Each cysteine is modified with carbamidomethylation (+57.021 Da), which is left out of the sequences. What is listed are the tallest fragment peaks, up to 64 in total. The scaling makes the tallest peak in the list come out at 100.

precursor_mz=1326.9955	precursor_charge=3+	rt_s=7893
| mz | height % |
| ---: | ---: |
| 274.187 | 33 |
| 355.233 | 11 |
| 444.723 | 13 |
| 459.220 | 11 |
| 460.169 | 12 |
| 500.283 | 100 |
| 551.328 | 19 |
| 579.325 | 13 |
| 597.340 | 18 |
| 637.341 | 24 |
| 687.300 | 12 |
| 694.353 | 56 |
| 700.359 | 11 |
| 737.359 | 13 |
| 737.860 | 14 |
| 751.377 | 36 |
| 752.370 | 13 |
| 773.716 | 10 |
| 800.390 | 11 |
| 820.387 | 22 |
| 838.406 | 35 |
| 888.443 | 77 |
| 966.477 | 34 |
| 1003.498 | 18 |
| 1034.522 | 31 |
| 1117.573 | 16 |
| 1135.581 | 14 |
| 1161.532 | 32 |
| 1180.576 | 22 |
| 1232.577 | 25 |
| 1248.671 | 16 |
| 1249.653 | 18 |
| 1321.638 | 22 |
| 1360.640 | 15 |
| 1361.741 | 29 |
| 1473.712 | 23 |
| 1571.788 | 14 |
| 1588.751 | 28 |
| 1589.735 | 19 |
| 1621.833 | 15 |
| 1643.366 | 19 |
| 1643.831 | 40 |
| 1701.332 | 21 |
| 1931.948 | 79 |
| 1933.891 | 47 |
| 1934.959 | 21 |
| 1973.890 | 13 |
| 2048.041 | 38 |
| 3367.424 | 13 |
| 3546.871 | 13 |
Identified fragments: [(500.28, "y4"), (1931.95, "y17"), (888.44, "y7"), (694.35, "b6"), (2048.04, "b20"), (751.38, "b7"), (838.41, "b8"), (966.48, "y17^2"), (274.19, "y2"), (1161.53, "y10"), (1034.52, "b10"), (1361.74, "b13"), (1588.75, "y14"), (1232.58, "y11"), (637.34, "y5"), (1473.71, "y13"), (820.39, "b8-H2O"), (1934.96, "b19"), (551.33, "a5"), (1248.67, "b12"), (1117.57, "b11-H2O"), (1360.64, "y12"), (1135.58, "b11"), (737.86, "y13^2+i"), (444.72, "y7^2"), (737.36, "y13^2"), (579.33, "b5"), (355.23, "b3"), (459.22, "b9-H2O^2")]
Plausible peptides:
  LLQSHN[+0.9840]GSPVTLLSGDAENIPFVDLQASADHNHPEVR | near certain
Elemental formula: C172H268N50O59 | Share of listed intensity explained: 70% | Backbone bonds with an ion: 20 of 36 | Organism: Leishmania tarentolae | Neutral mass: 3977.965 Da

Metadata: The study covers Leishmania tarentolae and Trypanosoma cruzi cruzi. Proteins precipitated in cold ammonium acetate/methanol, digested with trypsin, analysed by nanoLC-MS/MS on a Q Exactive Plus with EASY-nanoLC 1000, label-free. The digestion used trypsin. Precursors were fragmented using HCD.